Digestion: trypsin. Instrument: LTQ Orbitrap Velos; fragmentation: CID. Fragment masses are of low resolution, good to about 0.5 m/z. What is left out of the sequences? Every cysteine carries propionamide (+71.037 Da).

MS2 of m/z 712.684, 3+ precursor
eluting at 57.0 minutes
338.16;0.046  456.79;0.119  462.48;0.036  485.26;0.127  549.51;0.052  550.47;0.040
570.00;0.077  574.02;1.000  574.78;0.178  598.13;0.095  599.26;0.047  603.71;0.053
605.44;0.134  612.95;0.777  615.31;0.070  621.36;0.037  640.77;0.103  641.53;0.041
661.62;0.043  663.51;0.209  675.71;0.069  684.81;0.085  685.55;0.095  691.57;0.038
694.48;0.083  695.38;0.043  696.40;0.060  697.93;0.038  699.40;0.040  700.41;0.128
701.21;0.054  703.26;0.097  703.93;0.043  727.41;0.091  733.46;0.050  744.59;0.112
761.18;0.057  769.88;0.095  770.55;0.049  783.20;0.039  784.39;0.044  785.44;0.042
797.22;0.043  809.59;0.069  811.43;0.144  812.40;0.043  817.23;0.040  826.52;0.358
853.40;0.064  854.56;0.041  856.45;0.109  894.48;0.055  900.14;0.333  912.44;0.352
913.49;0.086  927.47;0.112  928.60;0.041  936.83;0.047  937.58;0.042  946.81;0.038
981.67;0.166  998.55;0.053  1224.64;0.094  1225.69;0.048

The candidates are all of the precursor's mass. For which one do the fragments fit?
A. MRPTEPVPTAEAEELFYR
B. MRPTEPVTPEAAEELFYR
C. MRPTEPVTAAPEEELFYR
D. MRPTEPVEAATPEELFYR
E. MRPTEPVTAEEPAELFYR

MRPTEPVTPEAAEELFYR, option B. Matched b and y ions by option: 16 for A, 22 for B, 18 for C, 15 for D and 17 for E.

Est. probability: 99%
Fragment matches: 612.95 (y10^2); 826.52 (b15^2); 912.44 (b8); 900.14 (b16^2); 663.51 (y11^2); 981.67 (b17^2); 811.43 (b7); 605.44 (b11^2); 485.26 (y3); 456.79 (b8^2); 927.47 (y7); 856.45 (y6); 640.77 (b12^2); 769.88 (b14^2); 1224.64 (y10); 727.41 (y5); 913.49 (b8 isotope); 570.00 (b10^2); 615.31 (b5); 894.48 (b8-18); 998.55 (y8); 1225.69 (y10 isotope); 338.16 (y2); 812.40 (b7 isotope); 928.60 (y7 isotope)